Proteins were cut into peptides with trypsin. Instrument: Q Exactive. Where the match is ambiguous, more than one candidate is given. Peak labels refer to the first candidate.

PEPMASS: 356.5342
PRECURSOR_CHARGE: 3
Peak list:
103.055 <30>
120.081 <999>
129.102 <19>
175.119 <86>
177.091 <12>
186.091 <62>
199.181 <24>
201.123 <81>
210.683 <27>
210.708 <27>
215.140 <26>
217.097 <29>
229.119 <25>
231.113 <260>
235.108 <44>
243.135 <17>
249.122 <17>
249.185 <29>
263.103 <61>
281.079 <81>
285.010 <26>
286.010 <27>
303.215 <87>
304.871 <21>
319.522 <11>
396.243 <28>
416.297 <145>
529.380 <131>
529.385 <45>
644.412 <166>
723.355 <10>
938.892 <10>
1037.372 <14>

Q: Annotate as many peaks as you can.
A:
y1: 175.119
y2: 303.215
y3: 416.297
y4: 529.380
y5: 644.412
y6^2: 396.243
a2: 249.122
int. DL-28: 201.123
int. DL: 229.119
int. FD-28: 235.108
int. FD: 263.103
Imm-F: 120.081

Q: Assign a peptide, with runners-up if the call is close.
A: EFFDLLKR
Posterior probability: 99%